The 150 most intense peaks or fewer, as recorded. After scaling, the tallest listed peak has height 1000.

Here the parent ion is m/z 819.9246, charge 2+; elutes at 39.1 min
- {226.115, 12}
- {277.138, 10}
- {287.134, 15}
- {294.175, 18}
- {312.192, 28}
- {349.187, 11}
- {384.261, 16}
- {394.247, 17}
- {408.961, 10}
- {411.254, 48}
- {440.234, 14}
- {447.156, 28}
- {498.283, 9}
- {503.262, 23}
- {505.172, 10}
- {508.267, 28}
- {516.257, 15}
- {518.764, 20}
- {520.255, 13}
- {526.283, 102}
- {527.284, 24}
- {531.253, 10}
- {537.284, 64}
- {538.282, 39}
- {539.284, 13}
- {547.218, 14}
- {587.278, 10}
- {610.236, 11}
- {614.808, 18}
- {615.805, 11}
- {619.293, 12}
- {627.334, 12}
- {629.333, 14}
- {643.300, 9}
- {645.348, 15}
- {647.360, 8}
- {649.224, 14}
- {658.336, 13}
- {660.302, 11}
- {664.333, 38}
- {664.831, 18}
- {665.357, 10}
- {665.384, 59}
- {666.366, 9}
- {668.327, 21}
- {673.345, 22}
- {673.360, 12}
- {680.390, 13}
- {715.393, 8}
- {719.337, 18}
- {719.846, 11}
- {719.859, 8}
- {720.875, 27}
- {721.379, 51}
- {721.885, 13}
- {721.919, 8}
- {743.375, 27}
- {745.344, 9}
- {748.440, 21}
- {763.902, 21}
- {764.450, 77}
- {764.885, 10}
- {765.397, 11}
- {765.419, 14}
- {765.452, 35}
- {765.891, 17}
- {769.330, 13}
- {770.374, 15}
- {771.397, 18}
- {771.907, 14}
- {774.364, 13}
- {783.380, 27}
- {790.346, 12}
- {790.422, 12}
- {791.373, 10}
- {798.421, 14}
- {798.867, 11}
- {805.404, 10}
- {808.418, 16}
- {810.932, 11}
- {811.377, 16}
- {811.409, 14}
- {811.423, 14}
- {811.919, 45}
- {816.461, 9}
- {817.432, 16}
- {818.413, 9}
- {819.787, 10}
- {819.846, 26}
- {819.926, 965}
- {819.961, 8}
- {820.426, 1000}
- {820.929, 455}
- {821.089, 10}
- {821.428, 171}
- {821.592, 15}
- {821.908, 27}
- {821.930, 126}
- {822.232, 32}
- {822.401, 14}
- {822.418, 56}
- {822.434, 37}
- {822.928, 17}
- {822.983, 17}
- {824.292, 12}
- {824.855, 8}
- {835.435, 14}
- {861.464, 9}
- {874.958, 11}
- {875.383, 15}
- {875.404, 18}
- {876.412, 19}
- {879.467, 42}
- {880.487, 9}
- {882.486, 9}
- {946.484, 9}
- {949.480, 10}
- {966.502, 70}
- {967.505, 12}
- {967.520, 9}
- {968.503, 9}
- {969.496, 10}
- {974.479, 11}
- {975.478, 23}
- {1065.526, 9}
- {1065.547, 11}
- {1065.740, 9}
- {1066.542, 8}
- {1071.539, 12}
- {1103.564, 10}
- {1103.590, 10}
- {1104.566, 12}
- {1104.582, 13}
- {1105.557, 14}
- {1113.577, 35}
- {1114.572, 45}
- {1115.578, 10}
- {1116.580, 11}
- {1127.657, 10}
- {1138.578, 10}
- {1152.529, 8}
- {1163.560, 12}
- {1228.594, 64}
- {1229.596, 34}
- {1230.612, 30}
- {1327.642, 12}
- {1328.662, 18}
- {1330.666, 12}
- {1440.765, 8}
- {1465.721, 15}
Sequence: PTLVDFSDVKPQHR (confidence 99%)
PTMs: none
Theoretical neutral mass: 1637.8526 Da
Measured neutral mass: 1637.835 Da
Stretches of unproven order: Q12-R14
Fragment assignments: y3 at 440.234, y4 at 537.284, y5 at 665.384, y6 at 764.450, y7 at 879.467, y8 at 966.502, y9 at 1113.577, y10 at 1228.594, y10++ at 614.808, y11 at 1327.642, y11++ at 664.333, y12 at 1440.765, y12++ at 720.875, y13++ at 771.397, b3 at 312.192, b4 at 411.254, b5 at 526.283, b6 at 673.360, b8 at 875.404, b9 at 974.479, y4-NH3 at 520.255, y7-H2O at 861.464, y8-NH3 at 949.480, b3-H2O at 294.175, b5-H2O at 508.267, a9 at 946.484, p-H2O++ at 810.932, p-NH3++ at 811.423, p++ at 819.926, b5 isotope at 527.284, y11++ isotope at 664.831, p++ isotope at 820.426, p++ 2nd isotope at 820.929, p++ 3rd isotope at 821.428, b8 isotope at 876.412, y8 isotope at 967.505, y8 2nd isotope at 968.503, y9 isotope at 1114.572, y9 2nd isotope at 1115.578, y9 3rd isotope at 1116.580, y10 isotope at 1229.596

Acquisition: The proteins had been digested by trypsin. Note that the instrument was timsTOF Pro.